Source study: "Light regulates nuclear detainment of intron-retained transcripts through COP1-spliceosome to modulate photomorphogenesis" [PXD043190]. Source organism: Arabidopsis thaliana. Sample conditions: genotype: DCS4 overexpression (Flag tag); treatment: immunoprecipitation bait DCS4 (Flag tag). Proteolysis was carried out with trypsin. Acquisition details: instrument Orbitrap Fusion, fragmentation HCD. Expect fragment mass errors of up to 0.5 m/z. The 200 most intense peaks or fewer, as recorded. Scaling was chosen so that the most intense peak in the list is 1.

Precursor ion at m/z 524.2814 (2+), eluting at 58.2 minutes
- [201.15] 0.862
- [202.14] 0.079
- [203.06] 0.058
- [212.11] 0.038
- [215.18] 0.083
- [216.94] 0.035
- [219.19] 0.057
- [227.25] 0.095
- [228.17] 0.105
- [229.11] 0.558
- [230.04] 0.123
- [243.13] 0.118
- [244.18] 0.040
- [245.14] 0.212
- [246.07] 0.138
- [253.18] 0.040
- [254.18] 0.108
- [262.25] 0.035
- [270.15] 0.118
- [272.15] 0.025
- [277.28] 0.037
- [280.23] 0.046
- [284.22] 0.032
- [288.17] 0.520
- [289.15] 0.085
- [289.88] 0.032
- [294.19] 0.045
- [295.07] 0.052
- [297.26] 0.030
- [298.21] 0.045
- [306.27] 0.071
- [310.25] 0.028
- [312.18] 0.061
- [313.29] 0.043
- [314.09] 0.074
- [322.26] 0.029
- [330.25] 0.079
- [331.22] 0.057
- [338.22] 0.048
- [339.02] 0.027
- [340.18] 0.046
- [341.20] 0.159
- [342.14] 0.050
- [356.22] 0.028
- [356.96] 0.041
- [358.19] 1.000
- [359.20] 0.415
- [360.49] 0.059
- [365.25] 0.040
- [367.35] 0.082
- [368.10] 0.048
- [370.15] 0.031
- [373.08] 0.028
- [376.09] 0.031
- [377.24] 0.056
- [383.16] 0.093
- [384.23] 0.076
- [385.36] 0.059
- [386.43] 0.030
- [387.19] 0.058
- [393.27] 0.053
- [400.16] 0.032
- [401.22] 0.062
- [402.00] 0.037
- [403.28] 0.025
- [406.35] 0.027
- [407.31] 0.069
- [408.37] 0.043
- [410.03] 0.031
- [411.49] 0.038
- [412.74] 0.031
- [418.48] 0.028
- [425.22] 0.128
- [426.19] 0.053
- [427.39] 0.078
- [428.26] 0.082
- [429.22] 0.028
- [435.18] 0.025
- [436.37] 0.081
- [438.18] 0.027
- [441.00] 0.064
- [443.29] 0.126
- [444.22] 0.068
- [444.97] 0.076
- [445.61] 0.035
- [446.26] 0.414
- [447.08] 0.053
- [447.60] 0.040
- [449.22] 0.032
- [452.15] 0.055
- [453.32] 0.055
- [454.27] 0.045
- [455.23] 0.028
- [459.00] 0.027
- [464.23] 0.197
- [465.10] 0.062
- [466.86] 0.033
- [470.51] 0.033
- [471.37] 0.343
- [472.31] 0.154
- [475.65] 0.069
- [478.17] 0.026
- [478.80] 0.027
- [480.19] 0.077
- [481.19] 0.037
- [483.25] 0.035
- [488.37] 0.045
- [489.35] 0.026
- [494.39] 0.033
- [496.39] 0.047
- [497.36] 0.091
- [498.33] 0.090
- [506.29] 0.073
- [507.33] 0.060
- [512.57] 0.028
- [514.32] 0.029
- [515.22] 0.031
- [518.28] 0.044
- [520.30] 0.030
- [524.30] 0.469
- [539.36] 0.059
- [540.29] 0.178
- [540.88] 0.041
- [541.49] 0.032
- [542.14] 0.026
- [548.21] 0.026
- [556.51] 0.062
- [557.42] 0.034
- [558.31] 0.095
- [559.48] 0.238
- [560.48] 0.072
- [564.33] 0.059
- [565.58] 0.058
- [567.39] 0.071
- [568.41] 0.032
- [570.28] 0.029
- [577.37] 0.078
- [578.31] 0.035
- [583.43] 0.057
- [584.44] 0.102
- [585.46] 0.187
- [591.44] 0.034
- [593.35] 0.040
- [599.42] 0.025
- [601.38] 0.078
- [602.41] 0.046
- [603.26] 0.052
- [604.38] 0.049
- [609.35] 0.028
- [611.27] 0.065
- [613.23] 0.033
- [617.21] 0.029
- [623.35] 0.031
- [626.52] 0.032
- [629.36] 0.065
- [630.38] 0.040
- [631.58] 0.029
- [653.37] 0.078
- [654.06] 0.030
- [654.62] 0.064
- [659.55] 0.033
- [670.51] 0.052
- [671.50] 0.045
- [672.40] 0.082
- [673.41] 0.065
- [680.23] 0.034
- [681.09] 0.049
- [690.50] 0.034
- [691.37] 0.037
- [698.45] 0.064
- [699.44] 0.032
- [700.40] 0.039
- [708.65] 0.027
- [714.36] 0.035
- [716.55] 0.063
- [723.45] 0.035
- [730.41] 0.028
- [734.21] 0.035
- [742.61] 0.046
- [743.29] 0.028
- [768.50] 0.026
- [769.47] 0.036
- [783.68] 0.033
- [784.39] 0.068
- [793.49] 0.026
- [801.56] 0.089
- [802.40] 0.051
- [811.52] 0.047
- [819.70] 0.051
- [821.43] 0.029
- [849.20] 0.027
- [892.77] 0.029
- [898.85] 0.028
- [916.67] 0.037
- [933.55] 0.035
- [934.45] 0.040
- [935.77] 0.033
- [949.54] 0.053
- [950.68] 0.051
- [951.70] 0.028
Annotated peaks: 219.19 -> y2 +LS | 306.27 -> y3 +S | 377.24 -> y4 +A | 464.23 -> y5 +S | 577.37 -> y6 +I | 934.45 -> y9 +DEL | 229.11 -> b2 +LD | 358.19 -> b3 +E | 471.37 -> b4 +L | 584.44 -> b5 +I | 288.17 -> y3-18 | 672.40 -> y7-18 | 340.18 -> b3-18 | 341.20 -> b3-17 | 653.37 -> b6-18 | 201.15 -> a2 | 443.29 -> a4 | 465.10 -> y5 13C | 578.31 -> y6 13C
Suggested sequence: LDELISASLS
Conf.: 0.99
Could also be: none in contention
Modifications: none | Molecular formula: C45H78N10O18 | Calculated mass: 1046.5496 Da | Explained intensity: 29% | Bonds covered: 8 of 9 | Neutral mass: 1046.548 Da | Specificity: one end was not made by the enzyme